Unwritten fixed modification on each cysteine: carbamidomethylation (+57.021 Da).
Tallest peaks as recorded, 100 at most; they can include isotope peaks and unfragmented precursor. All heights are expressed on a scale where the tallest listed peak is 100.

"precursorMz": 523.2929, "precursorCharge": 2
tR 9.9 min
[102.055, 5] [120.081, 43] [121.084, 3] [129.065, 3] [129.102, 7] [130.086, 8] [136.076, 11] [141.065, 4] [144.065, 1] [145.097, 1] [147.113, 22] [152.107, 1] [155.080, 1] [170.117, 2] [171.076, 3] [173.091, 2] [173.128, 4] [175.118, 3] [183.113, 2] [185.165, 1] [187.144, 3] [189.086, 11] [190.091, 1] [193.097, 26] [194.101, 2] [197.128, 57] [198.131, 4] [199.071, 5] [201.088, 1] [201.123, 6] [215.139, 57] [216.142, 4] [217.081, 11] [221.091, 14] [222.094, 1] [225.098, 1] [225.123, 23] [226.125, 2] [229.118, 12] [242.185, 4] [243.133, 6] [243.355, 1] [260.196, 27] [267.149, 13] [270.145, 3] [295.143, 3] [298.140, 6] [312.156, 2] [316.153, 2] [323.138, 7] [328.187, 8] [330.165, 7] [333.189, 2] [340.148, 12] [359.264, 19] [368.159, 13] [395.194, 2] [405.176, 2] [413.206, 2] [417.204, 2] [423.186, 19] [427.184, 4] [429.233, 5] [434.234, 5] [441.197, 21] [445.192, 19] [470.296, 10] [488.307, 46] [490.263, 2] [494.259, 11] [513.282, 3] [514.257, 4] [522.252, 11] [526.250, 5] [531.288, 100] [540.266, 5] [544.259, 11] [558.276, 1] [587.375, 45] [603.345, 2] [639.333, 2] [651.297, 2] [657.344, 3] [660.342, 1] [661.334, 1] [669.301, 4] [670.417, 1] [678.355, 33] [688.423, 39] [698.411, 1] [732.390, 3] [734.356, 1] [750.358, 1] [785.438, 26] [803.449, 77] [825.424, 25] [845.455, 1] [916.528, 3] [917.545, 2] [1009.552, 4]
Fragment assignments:
a1	102.055
y1-18	129.102
y1-17	130.086
y1	147.113
internal TV-28	173.128
internal TV-18	183.113
internal DT-28	189.086
internal DT-28 isotope	190.091
internal DT-18	199.071
internal TV	201.123
a2	215.139
a2 isotope	216.142
internal DT	217.081
b2-18	225.123
b2-18 isotope	226.125
internal LD	229.118
y2-18	242.185
b2	243.133
y2	260.196
internal VEV	328.187
a3	330.165
b3-18	340.148
y3	359.264
internal LDTV	429.233
b4-18	441.197
internal DTVE	445.192
y4-18	470.296
y4	488.307
b5-18	540.266
b5	558.276
y5	587.375
b6-18	669.301
y6-18	670.417
y6	688.423
y7-18	785.438
y7	803.449
y8	916.528
Possible peptides:
1. ELDTVEVLK [0.99]
Modified residues: none
Calculated monoisotopic mass: 1044.5703 Da
Backbone bonds with an ion: 8 of 8
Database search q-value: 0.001
Neutral mass: 1044.571 Da

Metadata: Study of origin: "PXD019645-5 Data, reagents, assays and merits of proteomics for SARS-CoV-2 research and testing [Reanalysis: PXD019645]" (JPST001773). Protein cleavage by trypsin. For these measurements the instrument was Orbitrap Fusion Lumos.